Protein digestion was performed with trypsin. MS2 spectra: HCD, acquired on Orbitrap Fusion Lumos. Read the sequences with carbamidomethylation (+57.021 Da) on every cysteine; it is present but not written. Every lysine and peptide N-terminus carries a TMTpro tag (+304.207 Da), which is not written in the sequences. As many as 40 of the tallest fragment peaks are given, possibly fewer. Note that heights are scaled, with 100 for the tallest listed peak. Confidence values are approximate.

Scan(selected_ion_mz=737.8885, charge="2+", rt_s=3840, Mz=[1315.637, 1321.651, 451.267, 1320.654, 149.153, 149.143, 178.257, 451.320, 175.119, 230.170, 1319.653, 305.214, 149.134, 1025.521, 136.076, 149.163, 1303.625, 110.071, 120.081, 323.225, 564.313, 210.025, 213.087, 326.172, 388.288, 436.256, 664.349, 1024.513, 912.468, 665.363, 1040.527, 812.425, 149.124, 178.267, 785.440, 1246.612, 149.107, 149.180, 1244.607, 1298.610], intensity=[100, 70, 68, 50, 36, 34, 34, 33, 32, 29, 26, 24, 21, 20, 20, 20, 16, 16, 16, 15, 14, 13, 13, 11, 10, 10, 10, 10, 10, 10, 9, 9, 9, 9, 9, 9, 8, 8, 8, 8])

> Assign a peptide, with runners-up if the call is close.
MQTFPDLYR, probability 99%

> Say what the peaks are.
y3: 451.267
y1: 175.119
cleaved tag: 305.214
imm(Y): 136.076
imm(F): 120.081
b2: 564.313
int PDL: 326.172
b1: 436.256
b6: 1024.513
b3: 665.363
b4: 812.425

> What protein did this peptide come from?
Mitochondrial ornithine transporter 1 (Slc25a15, Q9WVD5), residues 37 to 45.

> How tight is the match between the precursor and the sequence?
A theoretical m/z of 737.8878 puts the error at +0.9 ppm.